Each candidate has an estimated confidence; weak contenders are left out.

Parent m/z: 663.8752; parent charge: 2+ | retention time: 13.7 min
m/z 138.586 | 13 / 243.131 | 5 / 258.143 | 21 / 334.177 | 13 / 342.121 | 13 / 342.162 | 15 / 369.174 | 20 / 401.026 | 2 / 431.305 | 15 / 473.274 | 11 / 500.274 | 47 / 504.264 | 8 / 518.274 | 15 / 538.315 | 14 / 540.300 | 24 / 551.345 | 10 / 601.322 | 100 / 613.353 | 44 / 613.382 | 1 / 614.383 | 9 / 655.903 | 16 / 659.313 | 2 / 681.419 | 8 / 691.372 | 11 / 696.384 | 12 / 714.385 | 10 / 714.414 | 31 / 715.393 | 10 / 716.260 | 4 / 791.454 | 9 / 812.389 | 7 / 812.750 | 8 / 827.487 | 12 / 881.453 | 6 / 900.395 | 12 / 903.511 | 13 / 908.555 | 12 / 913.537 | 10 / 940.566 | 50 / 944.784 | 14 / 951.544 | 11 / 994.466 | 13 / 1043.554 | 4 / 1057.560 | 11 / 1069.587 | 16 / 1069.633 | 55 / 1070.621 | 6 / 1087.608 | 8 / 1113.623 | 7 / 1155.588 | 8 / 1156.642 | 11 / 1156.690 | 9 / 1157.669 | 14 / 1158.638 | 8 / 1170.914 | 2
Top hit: [Carbamidomethyl]-ISELLLPEDLK
Confidence: 0.90
Modified residues: carbamidomethylation on the N-terminus; Explained intensity: 49%; Backbone bonds with an ion: 7 of 10; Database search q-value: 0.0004; Protein match: Ankyrin repeat and SOCS box protein 9 (Asb9, Q91ZT8); Position in protein: 274-284; Protein's organism: Mus musculus; Precursor neutral mass: 1325.736 Da
Annotation: 243.131 internal EL; 258.143 b2; 369.174 b3-H2O; 500.274 b4; 504.264 y4; 601.322 y5; 613.353 b5; 696.384 y6-H2O; 714.414 y6; 827.487 y7; 940.566 y8; 1069.633 y9; 1156.642 y10

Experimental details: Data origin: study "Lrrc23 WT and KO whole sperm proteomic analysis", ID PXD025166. Species sampled: Mus musculus. Sample details: material: sperm; genotype: wild type; extract: urea lysate, trypsin digest. Proteins were subjected to digestion with trypsin. Note that the instrument was timsTOF Pro.